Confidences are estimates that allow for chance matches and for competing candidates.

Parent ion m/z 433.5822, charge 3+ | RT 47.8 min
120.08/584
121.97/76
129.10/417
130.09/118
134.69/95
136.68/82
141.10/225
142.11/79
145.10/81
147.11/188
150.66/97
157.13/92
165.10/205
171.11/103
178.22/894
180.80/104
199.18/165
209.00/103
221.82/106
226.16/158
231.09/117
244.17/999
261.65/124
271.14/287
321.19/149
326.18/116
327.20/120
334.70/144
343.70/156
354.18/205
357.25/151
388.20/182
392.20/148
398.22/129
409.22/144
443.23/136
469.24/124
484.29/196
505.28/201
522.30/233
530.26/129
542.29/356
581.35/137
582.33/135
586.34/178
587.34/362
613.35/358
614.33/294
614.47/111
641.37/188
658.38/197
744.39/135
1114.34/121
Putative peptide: VK(gg)AEVATELPK, 0.99
Molecular formula: C57H99N15O19
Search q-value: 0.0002
Protein: Chromodomain-helicase-DNA-binding protein 1-like (CHD1L, Q86WJ1)
Location: 262-272
Species: Homo sapiens
Measured neutral mass: 1297.725 Da
Residues whose order the peaks leave open: V1-E4, T7-E8
Peak assignments:
y1: 147.11
y2: 244.17
y3: 357.25
y5: 587.34
y6: 658.38
b4: 542.29
y1-H2O: 129.10
y1-NH3: 130.09
y2-H2O: 226.16
b7-H2O²⁺: 398.22
internal K(gg)AE: 443.23

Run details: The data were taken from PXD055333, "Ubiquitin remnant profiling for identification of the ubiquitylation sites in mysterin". Taxonomy: Homo sapiens. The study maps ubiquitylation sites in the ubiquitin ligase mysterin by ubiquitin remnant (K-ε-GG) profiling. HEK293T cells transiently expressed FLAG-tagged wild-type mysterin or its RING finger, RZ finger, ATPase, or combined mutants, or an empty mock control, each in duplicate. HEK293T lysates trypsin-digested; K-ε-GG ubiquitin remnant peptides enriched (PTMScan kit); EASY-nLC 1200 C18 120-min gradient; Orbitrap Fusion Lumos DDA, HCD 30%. Conditions of this sample: strain: HEK293T; material: cells; genotype: mysterin wild type overexpression; extract: K-ε-GG ubiquitin remnant peptide enrichment. For digestion, trypsin was used. These are HCD spectra acquired on Orbitrap Fusion Lumos.